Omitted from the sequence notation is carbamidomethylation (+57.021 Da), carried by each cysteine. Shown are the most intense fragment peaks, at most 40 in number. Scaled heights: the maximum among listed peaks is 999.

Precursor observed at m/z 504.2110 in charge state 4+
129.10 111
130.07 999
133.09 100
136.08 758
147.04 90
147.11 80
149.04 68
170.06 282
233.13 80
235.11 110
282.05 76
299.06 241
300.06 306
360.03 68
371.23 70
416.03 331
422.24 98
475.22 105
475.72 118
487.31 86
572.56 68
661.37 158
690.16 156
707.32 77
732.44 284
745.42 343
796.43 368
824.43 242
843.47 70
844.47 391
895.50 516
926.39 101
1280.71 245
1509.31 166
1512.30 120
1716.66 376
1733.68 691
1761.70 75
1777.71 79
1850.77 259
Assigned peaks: 147.11 is y1 | 690.16 is y5 | 1850.77 is y15 | 129.10 is y1-H2O | 233.13 is a2 | 136.08 is Imm-Y
Sequence: YPIEHGIITNWDDMEK and an iron(III) ion in place of three protons (+52.911 Da), position not fixed by the fragments
Confidence in the match: 40%
Other contenders: something unlisted, 60%
Measured neutral mass: 2012.815 Da

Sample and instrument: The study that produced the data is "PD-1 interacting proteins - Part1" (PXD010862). This sample is of Mus musculus origin. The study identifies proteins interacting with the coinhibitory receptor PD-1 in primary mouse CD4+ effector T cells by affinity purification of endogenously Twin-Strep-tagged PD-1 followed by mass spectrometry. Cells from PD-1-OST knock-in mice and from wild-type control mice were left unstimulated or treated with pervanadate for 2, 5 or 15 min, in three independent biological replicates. Short-term expanded CD4+ T cells were lysed in n-dodecyl-β-maltoside buffer. Affinity purification was on Strep-Tactin beads with D-biotin elution, then tryptic digestion. Analysis was on an Orbitrap Fusion Lumos using DDA HCD for the spectral library and SWATH-MS for quantification. Sample conditions: material: CD4+ effector T cells; extract: Strep-Tactin affinity purification of PD-1 complexes. The protein sample was treated with trypsin for digestion. Acquired on Orbitrap Fusion Lumos. Charge deconvolution was applied to those fragments whose charge was readable.